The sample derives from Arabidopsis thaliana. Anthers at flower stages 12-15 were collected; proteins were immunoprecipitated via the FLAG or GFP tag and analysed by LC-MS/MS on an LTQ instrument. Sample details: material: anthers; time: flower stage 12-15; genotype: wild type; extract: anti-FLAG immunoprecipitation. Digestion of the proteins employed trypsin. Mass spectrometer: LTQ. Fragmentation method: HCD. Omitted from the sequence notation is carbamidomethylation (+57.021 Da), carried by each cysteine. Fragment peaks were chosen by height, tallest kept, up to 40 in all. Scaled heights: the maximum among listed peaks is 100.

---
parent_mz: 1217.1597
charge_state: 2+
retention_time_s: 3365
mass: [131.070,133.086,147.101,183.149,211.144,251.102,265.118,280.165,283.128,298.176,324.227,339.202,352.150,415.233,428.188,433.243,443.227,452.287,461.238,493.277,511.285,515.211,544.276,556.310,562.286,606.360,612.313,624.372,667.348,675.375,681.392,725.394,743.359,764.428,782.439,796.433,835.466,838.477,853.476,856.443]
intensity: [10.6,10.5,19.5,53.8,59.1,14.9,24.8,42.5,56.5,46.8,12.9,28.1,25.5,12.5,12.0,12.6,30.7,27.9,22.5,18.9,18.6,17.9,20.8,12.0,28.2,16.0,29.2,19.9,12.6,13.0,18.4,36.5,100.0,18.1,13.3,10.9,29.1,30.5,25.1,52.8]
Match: TAPLGAISAAPWGSALILPISYTY (confidence 90%)
Modifications: none | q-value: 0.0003 | Termini: one end was not made by the enzyme
Annotation: 265.118 -> y2-H2O, 280.165 -> internal PIS-H2O, 283.128 -> y2, 298.176 -> internal PIS, 324.227 -> internal ILP, 339.202 -> internal APLG, 352.150 -> internal SYT, 428.188 -> internal PWGS, 452.287 -> internal PLGAI, 461.238 -> internal PISY, 493.277 -> b6-H2O, 511.285 -> b6, 515.211 -> y4-H2O, 562.286 -> internal PISYT, 606.360 -> b7-H2O, 612.313 -> internal PWGSAL, 624.372 -> b7, 743.359 -> y6, 764.428 -> b9-H2O, 782.439 -> b9, 835.466 -> b10-H2O, 853.476 -> b10, 856.443 -> y7